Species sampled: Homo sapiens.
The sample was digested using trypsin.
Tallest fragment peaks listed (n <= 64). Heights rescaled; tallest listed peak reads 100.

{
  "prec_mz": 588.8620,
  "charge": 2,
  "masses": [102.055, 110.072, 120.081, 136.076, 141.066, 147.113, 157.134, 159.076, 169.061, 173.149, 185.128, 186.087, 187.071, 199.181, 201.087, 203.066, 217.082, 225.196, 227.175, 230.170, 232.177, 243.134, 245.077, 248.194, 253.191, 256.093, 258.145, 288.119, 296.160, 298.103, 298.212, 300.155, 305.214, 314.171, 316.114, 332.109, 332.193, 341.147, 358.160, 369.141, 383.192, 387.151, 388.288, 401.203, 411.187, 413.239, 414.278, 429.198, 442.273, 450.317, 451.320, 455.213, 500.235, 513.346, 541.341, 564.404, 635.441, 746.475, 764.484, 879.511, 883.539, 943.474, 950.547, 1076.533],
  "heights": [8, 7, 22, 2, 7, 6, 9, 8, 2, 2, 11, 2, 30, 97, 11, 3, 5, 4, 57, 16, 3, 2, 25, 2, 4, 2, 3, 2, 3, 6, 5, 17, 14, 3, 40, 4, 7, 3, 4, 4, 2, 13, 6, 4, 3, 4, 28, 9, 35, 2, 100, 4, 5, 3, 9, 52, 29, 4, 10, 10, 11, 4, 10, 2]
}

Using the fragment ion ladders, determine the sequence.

The neutral mass calculated from the precursor m/z 588.8620 and charge 2+ is 1175.709 Da.

y series, reading in from the C-terminus, initial value water plus a proton (19.018):
y1 451.320: +432.302 = K(+304.21)
y2 564.404: +113.084 = L/I
y3 635.441: +71.037 = A
y4 764.484: +129.043 = E
y5 879.511: +115.027 = D
y6 950.547: +71.036 = A
From the last y ion to the whole peptide (MH+): 226.17 = possibly L/I + L/I

b series (read from the N-terminus; start 1.007, a proton):
b2 227.175: +226.168 = possibly L/I + L/I
b3 298.212: +71.037 = A
b4 413.239: +115.027 = D

From these steps alone: <gap 226.168>ADEALK[+304.2071]. Each L may be isoleucine.

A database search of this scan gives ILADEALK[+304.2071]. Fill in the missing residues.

IL accounts for the 226.168 gap (calc. 226.168).
Calculated mass 1175.709 Da; observed 1175.709 Da.

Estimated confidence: 0.99
Peaks accounted for: 451.32 y1 | 564.40 y2 | 635.44 y3 | 764.48 y4 | 879.51 y5 | 950.55 y6 | 227.18 b2 | 298.21 b3 | 413.24 b4 | 746.48 y4-H2O | 199.18 a2 | 157.13 int. LA-CO | 159.08 int. AD-CO | 185.13 int. LA | 187.07 int. AD | 201.09 int. EA | 217.08 int. DE-CO | 245.08 int. DE | 296.16 int. EAL-H2O | 298.10 int. ADE-H2O | 300.16 int. LAD | 314.17 int. EAL | 316.11 int. ADE | 387.15 int. ADEA | 429.20 int. LADE | 102.06 imm(E) | 305.21 whole tag